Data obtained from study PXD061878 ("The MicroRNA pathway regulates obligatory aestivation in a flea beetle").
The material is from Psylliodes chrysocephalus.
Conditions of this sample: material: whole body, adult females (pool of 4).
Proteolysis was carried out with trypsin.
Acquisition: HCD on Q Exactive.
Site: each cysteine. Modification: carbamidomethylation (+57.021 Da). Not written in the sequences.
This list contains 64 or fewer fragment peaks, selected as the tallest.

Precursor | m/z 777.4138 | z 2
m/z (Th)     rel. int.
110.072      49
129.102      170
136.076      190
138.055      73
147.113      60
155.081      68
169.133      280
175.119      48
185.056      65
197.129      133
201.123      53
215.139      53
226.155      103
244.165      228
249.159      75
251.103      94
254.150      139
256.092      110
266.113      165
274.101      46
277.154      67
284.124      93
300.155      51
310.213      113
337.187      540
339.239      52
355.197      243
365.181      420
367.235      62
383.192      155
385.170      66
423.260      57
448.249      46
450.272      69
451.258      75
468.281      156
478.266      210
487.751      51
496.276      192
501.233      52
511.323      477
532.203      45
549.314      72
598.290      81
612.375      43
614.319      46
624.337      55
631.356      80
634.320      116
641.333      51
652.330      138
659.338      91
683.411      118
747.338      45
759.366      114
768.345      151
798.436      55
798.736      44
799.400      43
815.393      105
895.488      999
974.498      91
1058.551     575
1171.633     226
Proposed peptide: EGPVLYPDATPGLPK, confident, 99%
Molecular formula: C72H112N16O22
Calculated mass: 1552.8137 Da
Precursor mass error: -0.4 ppm
Matched intensity: 69%
Bonds covered: 10 of 14
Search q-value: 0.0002
Protein match: NADH dehydrogenase [ubiquinone] 1 alpha subcomplex subunit 8 (PSYICH_LOCUS3389, A0A9P0CPE0)
Location: 144-158
Precursor neutral mass: 1552.813 Da
Ion assignments: 147.11 (y1), 244.17 (y2), 511.32 (y5), 612.38 (y6), 683.41 (y7), 798.44 (y8), 895.49 (y9), 448.25 (y9(2+)), 1058.55 (y10), 1171.63 (y11), 284.12 (b3), 383.19 (b4), 496.28 (b5), 659.34 (b6), 129.10 (y1-H2O), 226.16 (y2-H2O), 339.24 (y3-H2O), 266.11 (b3-H2O), 365.18 (b4-H2O), 478.27 (b5-H2O), 641.33 (b6-H2O), 355.20 (a4), 468.28 (a5), 155.08 (int. GP), 169.13 (int. PV-CO), 197.13 (int. PV), 249.16 (int. LY-CO), 254.15 (int. GPV), 277.15 (int. LY), 310.21 (int. PVL), 367.24 (int. GPVL), 385.17 (int. PDAT), 136.08 (Imm-Y)